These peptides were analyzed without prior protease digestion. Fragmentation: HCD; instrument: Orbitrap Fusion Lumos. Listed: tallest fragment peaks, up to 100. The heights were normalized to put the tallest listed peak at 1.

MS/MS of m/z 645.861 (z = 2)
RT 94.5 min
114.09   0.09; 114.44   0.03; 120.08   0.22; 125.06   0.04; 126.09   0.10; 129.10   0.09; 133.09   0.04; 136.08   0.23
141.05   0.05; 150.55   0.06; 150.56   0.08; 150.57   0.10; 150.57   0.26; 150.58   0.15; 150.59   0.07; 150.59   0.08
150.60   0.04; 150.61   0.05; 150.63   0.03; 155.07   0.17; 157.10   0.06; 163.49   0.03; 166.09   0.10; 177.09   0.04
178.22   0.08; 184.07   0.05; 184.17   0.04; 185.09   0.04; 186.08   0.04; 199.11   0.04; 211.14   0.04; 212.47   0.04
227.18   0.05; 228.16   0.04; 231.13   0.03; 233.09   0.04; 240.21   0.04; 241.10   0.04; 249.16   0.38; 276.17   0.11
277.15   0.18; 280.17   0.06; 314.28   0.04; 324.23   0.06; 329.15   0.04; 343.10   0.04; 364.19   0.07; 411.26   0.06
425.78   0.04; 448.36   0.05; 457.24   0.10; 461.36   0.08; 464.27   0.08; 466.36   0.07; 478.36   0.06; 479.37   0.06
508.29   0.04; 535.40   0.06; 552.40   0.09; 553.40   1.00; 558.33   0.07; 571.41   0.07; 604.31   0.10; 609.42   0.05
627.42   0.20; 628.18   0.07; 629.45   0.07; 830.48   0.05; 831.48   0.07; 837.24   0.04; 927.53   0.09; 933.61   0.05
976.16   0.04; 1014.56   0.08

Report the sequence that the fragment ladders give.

The precursor at m/z 645.861 with charge 2+ has a neutral mass of 1289.707 Da.

Here is the y series, read from the C-terminus and starting from water plus a proton (19.018):
y1 166.09: +147.07 = F
y2 329.15: +163.06 = Y
y3 457.24: +128.09 = K
y4 604.31: +147.07 = F
y6 830.48: +226.17 = possibly L/I + L/I
y7 927.53: +97.05 = P
y8 1014.56: +87.03 = S
Going from the last y ion to the whole peptide (MH+): 276.15 = a gap (could be L/I + Y, in either order)

Reading from the N-terminal end, the b series starts at a proton (1.007):
b2 277.15: +276.14 = a gap (could be L/I + Y, in either order)
b3 364.19: +87.04 = S

Reading, N- to C-terminus: <276.14>SP<226.17>FKYF (unresolved stretches are given as masses).

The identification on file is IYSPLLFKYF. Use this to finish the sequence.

The gap of 276.14 is IY, calculated 276.147.
The gap of 226.17 is LL, calculated 226.168.
Total: 1289.706 Da calculated, 1289.707 Da from the precursor.

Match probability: 99%
What each peak is: 120.08 is imm. F, 136.08 is imm. Y, 166.09 is y1, 249.16 is a2, 277.15 is b2, 324.23 is int. PLL, 329.15 is y2, 364.19 is b3, 411.26 is int. SPLL, 457.24 is y3, 464.27 is y7²⁺, 604.31 is y4, 830.48 is y6, 927.53 is y7, 1014.56 is y8